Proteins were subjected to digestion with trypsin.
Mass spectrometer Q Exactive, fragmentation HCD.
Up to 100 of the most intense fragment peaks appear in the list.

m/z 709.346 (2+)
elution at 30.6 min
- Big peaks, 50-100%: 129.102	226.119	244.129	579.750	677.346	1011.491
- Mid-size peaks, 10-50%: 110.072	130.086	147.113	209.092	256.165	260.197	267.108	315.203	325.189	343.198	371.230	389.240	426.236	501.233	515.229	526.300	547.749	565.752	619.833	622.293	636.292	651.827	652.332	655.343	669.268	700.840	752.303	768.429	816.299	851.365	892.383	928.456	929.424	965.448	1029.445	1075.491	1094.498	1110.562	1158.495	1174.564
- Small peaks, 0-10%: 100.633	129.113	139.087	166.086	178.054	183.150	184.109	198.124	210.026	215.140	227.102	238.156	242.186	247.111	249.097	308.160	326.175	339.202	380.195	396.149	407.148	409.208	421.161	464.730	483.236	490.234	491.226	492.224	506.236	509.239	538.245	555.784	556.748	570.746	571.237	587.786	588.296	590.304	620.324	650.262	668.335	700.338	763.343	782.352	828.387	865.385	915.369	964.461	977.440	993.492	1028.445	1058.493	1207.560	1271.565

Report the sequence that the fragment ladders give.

The precursor m/z of 709.346 at charge 2+ translates to a neutral mass of 1416.677 Da.

y series from the C-terminal end, starting value H2O + H+ (19.018):
y1 147.113: +128.095 = K
y2 260.197: +113.084 = L/I
y3 389.240: +129.043 = E
y4 526.300: +137.060 = H
y5 655.343: +129.043 = E
y6 768.429: +113.086 = L/I
y7 928.456: +160.027 = C(+57.02)
y8 1075.491: +147.035 = M(+15.99)
y9 1174.564: +99.073 = V
Gap from the last y ion to MH+: 243.12 = a mass that would fit D + K, or G + W, or R + S

We read the b series from the N-terminus, starting from a proton (1.007):
b2 244.129: +243.122 = a mass that would fit D + K, or R + S
b3 343.198: +99.069 = V
b4 490.234: +147.036 = M(+15.99)
b5 650.262: +160.028 = C(+57.02)
b6 763.343: +113.081 = L/I
b7 892.383: +129.040 = E
b8 1029.445: +137.062 = H
b9 1158.495: +129.050 = E
b10 1271.565: +113.070 = L/I
Step from the final b ion to the whole peptide (MH+ - H2O): 128.11 = K

So far the sequence reads {243.122}VM[Oxidation]C[Carbamidomethyl]LEHELK, with masses in place of the unread parts. L = Leu or Ile.

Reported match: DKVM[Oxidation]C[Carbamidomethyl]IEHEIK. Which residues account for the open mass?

243.122: DK, 243.122 by calculation
Calculated mass 1416.674 Da; observed 1416.677 Da.

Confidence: confident
Peak annotations: 110.072 is imm(H) | 129.102 is y1-H2O | 130.086 is y1-NH3 | 147.113 is y1 | 226.119 is b2-H2O | 227.102 is b2-NH3 | 242.186 is y2-H2O | 244.129 is b2 | 247.111 is int VM[Oxidation] | 249.097 is int EH-H2O | 260.197 is y2 | 267.108 is int EH | 315.203 is a3 | 325.189 is b3-H2O | 326.175 is b3-NH3 | 343.198 is b3 | 371.230 is y3-H2O | 380.195 is int IEH | 389.240 is y3 | 396.149 is int EHE | 421.161 is int M[Oxidation]C[Carbamidomethyl]I | 426.236 is b4-CH4SO | 464.730 is y7^2 | 490.234 is b4 | 509.239 is int IEHE | 515.229 is b8^2 | 526.300 is y4 | 538.245 is y8^2 | 555.784 is y9-CH4SO^2 | 570.746 is b9-H2O^2 | 571.237 is b9-NH3^2 | 579.750 is b9^2 | 587.786 is y9^2 | 619.833 is y10-CH4SO^2 | 636.292 is b10^2 | 650.262 is b5 | 651.827 is y10^2 | 652.332 is y10^2+i | 655.343 is y5 | 677.346 is precursor-CH4SO^2 | 700.338 is precursor-H2O^2 | 700.840 is precursor-NH3^2 | 763.343 is b6 | 768.429 is y6 | 828.387 is b7-CH4SO | 892.383 is b7 | 928.456 is y7 | 965.448 is b8-CH4SO | 1011.491 is y8-CH4SO | 1029.445 is b8 | 1075.491 is y8 | 1094.498 is b9-CH4SO | 1110.562 is y9-CH4SO | 1158.495 is b9 | 1174.564 is y9 | 1271.565 is b10